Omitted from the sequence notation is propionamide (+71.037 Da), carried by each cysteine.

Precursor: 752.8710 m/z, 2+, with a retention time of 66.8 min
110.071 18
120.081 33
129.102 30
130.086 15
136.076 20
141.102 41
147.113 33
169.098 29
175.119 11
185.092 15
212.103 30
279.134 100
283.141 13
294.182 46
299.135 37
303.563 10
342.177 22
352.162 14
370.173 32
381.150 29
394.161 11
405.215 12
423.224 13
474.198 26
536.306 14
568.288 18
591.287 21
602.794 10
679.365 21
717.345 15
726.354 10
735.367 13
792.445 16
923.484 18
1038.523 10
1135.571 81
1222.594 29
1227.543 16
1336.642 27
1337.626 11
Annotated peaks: 147.11 = y1 +K; 294.18 = y2 +F; 423.22 = y3 +E; 536.31 = y4 +I; 679.37 = y5 +E[Methyl]; 792.45 = y6 +L; 923.48 = y7 +M; 1038.52 = y8 +D; 1135.57 = y9 +P; 568.29 = y9++; 1222.59 = y10 +S; 1336.64 = y11 +N; 717.35 = y12++ +P; 169.10 = b2 +AP; 283.14 = b3 +N; 370.17 = b4 +S; 129.10 = y1-H2O; 130.09 = y1-NH3; 405.22 = y3-H2O; 602.79 = y10-H2O++; 352.16 = b4-H2O; 141.10 = a2; 342.18 = a4; 185.09 = internal SP; 212.10 = internal PN; 299.14 = internal PNS; 120.08 = imm. F
Match: APNSPDMLE[Methyl]IEFK - good
Mods: methylation on E9; Elemental formula: C67H105N15O22S; Error: -0.3 ppm; Explained intensity: 69%; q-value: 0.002; Protein: Argininosuccinate synthase (ASS1, P14568); Position in protein: 216-228; Organism: Bos taurus; Measured neutral mass: 1503.727 Da; Order not shown by the fragments: none

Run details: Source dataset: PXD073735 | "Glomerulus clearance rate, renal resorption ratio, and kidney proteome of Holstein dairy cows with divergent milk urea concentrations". Sample from Bos taurus. Experimental condition: strain: German Holstein; material: kidney cortex and medulla; medium: total mixed ration, 15% crude protein. Digestion: trypsin. Instrument for these spectra: Q Exactive HF.